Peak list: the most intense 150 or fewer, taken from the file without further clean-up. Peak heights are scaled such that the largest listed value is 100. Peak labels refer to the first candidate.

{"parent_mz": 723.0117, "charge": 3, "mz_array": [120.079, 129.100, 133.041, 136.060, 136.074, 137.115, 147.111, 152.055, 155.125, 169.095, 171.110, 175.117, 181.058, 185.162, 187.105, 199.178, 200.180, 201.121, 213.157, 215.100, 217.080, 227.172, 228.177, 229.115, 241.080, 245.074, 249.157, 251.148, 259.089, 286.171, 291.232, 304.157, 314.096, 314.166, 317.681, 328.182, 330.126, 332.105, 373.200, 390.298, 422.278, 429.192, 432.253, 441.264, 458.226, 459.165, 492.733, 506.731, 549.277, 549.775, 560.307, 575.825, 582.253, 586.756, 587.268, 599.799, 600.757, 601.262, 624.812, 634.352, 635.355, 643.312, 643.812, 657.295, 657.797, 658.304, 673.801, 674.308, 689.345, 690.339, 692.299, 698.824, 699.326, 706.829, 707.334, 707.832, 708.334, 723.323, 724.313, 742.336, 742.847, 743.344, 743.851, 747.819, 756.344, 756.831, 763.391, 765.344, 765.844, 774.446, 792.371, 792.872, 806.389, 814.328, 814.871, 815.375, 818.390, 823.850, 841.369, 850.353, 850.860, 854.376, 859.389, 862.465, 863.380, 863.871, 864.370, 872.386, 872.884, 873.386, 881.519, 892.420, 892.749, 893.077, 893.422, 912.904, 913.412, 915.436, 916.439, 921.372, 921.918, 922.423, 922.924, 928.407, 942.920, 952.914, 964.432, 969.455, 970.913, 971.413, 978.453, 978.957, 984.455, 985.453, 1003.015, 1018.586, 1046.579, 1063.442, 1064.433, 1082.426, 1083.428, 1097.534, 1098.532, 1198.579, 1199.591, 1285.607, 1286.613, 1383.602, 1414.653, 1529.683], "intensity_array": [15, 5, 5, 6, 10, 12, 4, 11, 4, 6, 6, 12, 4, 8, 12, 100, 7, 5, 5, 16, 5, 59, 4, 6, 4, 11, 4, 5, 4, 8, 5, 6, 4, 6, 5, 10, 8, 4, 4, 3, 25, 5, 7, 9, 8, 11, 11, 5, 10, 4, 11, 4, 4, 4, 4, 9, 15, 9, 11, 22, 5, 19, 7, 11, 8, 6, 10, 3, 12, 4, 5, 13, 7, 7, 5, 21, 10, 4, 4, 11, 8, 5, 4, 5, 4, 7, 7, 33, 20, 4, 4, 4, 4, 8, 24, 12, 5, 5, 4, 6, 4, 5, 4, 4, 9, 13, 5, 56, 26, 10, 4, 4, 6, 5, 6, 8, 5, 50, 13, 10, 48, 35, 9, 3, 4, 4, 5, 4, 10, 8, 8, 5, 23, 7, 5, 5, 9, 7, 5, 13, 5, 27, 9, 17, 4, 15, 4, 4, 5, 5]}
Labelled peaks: {"175.117": "y1", "304.157": "y2", "432.253": "y3", "560.307": "y4", "689.345": "y5", "818.390": "y6", "915.436": "y7", "458.226": "y7(2+)", "1082.426": "y8", "1383.602": "y11", "692.299": "y11(2+)", "756.831": "y12(2+)", "814.328": "y13(2+)", "863.871": "y14(2+)", "921.372": "y15(2+)", "970.913": "y16(2+)", "227.172": "b2", "441.264": "b4", "984.455": "y8-H3PO4", "492.733": "y8-H3PO4(2+)", "1097.534": "y9-H3PO4", "549.277": "y9-H3PO4(2+)", "1198.579": "y10-H3PO4", "599.799": "y10-H3PO4(2+)", "1285.607": "y11-H3PO4", "643.312": "y11-H3PO4(2+)", "1414.653": "y12-H3PO4", "707.832": "y12-H3PO4(2+)", "747.819": "y12-H2O(2+)", "1529.683": "y13-H3PO4", "765.344": "y13-H3PO4(2+)", "814.871": "y14-H3PO4(2+)", "872.386": "y15-H3PO4(2+)", "921.918": "y16-H3PO4(2+)", "978.453": "y17-H3PO4(2+)", "199.178": "a2", "690.339": "p-H3PO4(3+)", "185.162": "internal-LV-CO", "187.105": "internal-VD-CO", "213.157": "internal-LV", "215.100": "internal-VD", "217.080": "internal-ES", "241.080": "internal-EE-H2O", "245.074": "internal-DE", "259.089": "internal-EE", "314.096": "internal-DES-H2O", "314.166": "internal-VDV", "328.182": "internal-LVD", "330.126": "internal-DVD", "332.105": "internal-DES", "429.192": "internal-VDVD", "459.165": "internal-DVDE", "200.180": "a2+i", "228.177": "b2+i", "549.775": "y9-H3PO4(2+)+i", "643.812": "y11-H3PO4(2+)+i", "708.334": "y12-H3PO4(2+)+i", "765.844": "y13-H3PO4(2+)+i", "815.375": "y14-H3PO4(2+)+i", "864.370": "y14(2+)+i", "872.884": "y15-H3PO4(2+)+i", "873.386": "y15-H3PO4(2+)+2i", "916.439": "y7+i", "922.423": "y16-H3PO4(2+)+i", "922.924": "y16-H3PO4(2+)+2i", "971.413": "y16(2+)+i", "978.957": "y17-H3PO4(2+)+i", "985.453": "y8-H3PO4+i", "1083.428": "y8+i", "1098.532": "y9-H3PO4+i", "1199.591": "y10-H3PO4+i", "1286.613": "y11-H3PO4+i"}
Best hit: LLVDVDESTLS(ph)PEEQKER [0.99]
Molecular formula: C88H148N23O38P
Share of listed intensity explained: 67%
Bonds covered: 14 of 17
Organism: Homo sapiens
Residues whose order the peaks leave open: S8-L10

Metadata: The sample was prepared from Homo sapiens. Instrument of acquisition: Orbitrap Fusion.